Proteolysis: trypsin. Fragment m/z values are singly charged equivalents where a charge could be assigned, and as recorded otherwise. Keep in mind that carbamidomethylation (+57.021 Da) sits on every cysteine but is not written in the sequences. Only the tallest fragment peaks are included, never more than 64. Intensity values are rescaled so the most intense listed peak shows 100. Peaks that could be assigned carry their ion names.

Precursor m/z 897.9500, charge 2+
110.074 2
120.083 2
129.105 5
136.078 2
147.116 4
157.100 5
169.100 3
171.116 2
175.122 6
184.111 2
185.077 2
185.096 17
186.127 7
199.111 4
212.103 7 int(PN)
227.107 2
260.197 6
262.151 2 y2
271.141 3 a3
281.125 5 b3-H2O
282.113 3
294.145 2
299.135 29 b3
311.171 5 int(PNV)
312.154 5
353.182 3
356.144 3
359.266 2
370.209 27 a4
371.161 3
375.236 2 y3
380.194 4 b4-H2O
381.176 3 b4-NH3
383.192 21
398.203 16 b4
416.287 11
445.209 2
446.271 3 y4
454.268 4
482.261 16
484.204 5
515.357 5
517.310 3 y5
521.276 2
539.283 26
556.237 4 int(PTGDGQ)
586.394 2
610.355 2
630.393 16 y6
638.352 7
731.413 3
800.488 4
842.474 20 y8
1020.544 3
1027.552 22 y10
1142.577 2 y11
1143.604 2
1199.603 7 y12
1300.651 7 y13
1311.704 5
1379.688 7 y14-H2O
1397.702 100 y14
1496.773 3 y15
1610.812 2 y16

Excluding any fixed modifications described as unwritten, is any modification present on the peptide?
Negative.

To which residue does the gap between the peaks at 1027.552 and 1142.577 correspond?
The match is aspartate (D): gap 115.025, residue mass 115.027.

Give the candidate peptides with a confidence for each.
SPNVPTGDGQPDLAALSR (99%)